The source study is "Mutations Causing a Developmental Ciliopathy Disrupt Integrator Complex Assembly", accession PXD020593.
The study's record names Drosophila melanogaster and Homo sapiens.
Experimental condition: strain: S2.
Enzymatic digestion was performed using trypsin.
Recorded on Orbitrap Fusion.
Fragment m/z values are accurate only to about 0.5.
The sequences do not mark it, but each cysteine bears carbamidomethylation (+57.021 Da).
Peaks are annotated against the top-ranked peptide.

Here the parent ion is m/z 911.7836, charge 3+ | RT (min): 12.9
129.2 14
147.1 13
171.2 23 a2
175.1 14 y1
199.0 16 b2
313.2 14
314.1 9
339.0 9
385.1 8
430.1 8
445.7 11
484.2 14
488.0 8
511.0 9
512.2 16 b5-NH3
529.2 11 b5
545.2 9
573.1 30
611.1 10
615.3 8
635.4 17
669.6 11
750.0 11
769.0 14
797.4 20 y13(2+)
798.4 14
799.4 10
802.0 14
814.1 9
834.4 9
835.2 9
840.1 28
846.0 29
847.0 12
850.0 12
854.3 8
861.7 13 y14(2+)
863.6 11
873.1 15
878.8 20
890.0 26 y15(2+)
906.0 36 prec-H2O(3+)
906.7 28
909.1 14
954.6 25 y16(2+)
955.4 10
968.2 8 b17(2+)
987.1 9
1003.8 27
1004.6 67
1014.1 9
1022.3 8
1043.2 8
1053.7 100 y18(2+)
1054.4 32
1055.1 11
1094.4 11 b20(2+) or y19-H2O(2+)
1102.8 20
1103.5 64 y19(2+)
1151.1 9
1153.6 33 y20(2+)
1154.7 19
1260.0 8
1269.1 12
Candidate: VVDNTVVVEGKHEEREDGHGMIQR
Confidence: firm
Elemental formula: C113H185N37O40S
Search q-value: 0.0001
Precursor neutral mass: 2732.329 Da